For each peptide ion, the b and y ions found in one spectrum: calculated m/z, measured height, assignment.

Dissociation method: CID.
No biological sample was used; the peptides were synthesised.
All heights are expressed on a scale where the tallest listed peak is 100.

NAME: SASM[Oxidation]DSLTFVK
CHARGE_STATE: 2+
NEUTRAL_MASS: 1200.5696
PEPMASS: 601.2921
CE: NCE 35
ProductMz Abund assignment
246.108 8 b3
246.181 8 y2
304.194 1 y5^2
393.144 14 b4
393.250 14 y3
405.224 1 y7^2
478.742 5 y8^2
494.297 21 y4
508.171 7 b5
522.258 100 y9^2
557.776 7 y10^2
595.203 1 b6
607.381 5 y5
694.413 14 y6
708.287 4 b7
809.335 32 b8
809.440 32 y7
956.403 13 b9
956.476 13 y8
1043.508 18 y9
1055.471 12 b10
1114.545 1 y10

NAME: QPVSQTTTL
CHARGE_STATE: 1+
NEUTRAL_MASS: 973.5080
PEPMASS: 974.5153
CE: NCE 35
ProductMz Abund assignment
325.187 13 b3
334.197 6 y3
412.219 14 b4
435.245 14 y4
540.278 22 b5
563.304 13 y5
641.325 36 b6
650.336 72 y6
742.373 52 b7
749.404 27 y7
843.421 100 b8
846.457 21 y8

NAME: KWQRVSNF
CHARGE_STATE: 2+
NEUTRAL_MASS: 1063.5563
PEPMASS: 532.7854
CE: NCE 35
ProductMz Abund assignment
166.086 3 y1
280.129 4 y2
300.174 1 b4^2
311.669 1 y5^2
315.182 4 b2
367.161 3 y3
375.698 1 y6^2
466.230 13 y4
468.738 9 y7^2
599.341 7 b4
622.331 13 y5
698.410 22 b5
750.389 49 y6
785.442 6 b6
899.485 3 b7
936.469 100 y7

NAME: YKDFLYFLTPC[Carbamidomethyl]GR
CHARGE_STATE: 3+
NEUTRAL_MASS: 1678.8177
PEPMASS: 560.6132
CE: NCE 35
ProductMz Abund assignment
175.119 2 y1
196.589 1 y3^2
204.100 1 b3^2
232.140 1 y2
245.116 16 y4^2
292.166 6 b2
295.639 13 y5^2
334.176 1 b5^2
352.181 4 y6^2
392.171 5 y3
407.193 3 b3
415.708 6 b6^2
425.716 16 y7^2
489.224 100 y4
489.242 100 b7^2
507.247 7 y8^2
545.784 44 b8^2
554.261 1 b4
590.271 48 y5
596.308 67 b9^2
637.324 1 y10^2
644.834 1 b10^2
667.345 9 b5
694.837 2 y11^2
703.356 15 y6
724.850 2 b11^2
753.360 2 b12^2
758.884 1 y12^2
830.408 15 b6
850.424 4 y7
977.477 9 b7
1013.487 1 y8
1090.561 4 b8
1191.609 4 b9

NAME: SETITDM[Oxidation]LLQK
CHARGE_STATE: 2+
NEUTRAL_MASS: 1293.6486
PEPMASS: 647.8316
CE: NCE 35
ProductMz Abund assignment
217.082 8 b2
275.171 16 y2
318.130 18 b3
382.205 1 y6^2
388.255 15 y3
431.214 10 b4
432.728 1 y7^2
489.270 2 y8^2
501.340 15 y4
532.261 10 b5
539.794 36 y9^2
604.316 1 y10^2
763.402 35 y6
794.324 5 b7
864.450 100 y7
907.408 13 b8
977.534 25 y8
1020.492 25 b9
1078.581 33 y9
1148.550 36 b10
1207.624 1 y10

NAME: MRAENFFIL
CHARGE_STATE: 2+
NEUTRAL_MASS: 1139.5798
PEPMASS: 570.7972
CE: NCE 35
ProductMz Abund assignment
245.186 7 y2
288.149 1 b2
359.186 1 b3
375.174 1 b6^2
392.254 2 y3
448.708 15 b7^2
488.229 6 b4
505.250 100 b8^2
505.277 100 y8^2
539.323 2 y4
602.271 2 b5
653.366 1 y5
749.340 5 b6
782.408 1 y6
853.445 1 y7
896.408 28 b7
1009.492 9 b8
1009.547 9 y8

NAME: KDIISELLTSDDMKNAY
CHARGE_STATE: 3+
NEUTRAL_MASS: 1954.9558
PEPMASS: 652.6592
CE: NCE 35
ProductMz Abund assignment
182.081 1 y1
244.129 1 b2
253.118 1 y2
279.168 1 b5^2
313.652 1 y5^2
357.213 1 b3
367.161 1 y3
371.165 1 y6^2
400.232 1 b7^2
456.774 2 b8^2
470.297 1 b4
472.195 1 y8^2
495.256 2 y4
507.298 3 b9^2
522.719 2 y9^2
550.814 1 b10^2
557.329 1 b5
579.261 1 y10^2
608.327 2 b11^2
626.297 2 y5
665.840 1 b12^2
686.372 1 b6
700.324 1 y12^2
731.361 1 b13^2
741.324 2 y6
743.840 1 y13^2
795.408 5 b14^2
799.456 3 b7
800.382 1 y14^2
852.430 15 b15^2
856.351 2 y7
887.948 100 b16^2
912.540 4 b8
914.438 1 y16^2
943.383 2 y8
1013.588 1 b9
1044.430 1 y9
1100.620 1 b10
1157.514 1 y10
1215.647 1 b11
1270.598 1 y11
1330.674 1 b12
1461.714 1 b13